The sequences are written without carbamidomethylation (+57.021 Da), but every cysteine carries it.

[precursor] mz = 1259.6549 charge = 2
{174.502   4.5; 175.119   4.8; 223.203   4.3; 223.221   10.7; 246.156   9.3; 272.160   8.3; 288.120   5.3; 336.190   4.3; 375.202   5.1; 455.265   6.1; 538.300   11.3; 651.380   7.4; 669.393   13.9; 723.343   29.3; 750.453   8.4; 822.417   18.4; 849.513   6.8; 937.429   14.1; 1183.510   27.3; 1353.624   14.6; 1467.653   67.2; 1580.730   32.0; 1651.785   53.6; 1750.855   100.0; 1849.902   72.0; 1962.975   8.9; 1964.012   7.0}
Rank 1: TLGVGQIVVALNK[+42.0106]MDDVGYQEAR, 0.90
Formula: C109H180N30O36S
Calculated mass: 2517.2897 Da
Intensity explained: 92%
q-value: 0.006
Protein match: Elongation factor 1-alpha (ef1a, A0A060HQ54)
Residues: 144-166
Precursor neutral mass: 2517.295 Da
Stretches of unproven order: T1-G3, V4-Q6, M14-D15, G18-Q20
Identified fragments: 1750.86 y15; 1849.90 y16; 1467.65 y12; 1651.79 y14; 1580.73 y13; 723.34 y6; 1183.51 y10; 822.42 y7; 1353.62 y11; 937.43 y8; 669.39 b7; 538.30 b6-H2O; 246.16 y2; 1962.98 y17; 750.45 b8-H2O; 272.16 b3; 651.38 b7-H2O; 849.51 b9-H2O; 375.20 y3; 175.12 y1

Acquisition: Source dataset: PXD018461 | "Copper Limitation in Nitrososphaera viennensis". Organism of origin: Nitrososphaera viennensis EN76. Recorded for this sample: strain: EN76; material: cells; treatment: copper limitation (TETA chelator); time: 13 days; extract: TRIzol protein extract. Proteolysis: trypsin. The instrument used was Q Exactive Plus. Where isotope peaks gave a fragment's charge, it was converted to its singly charged m/z.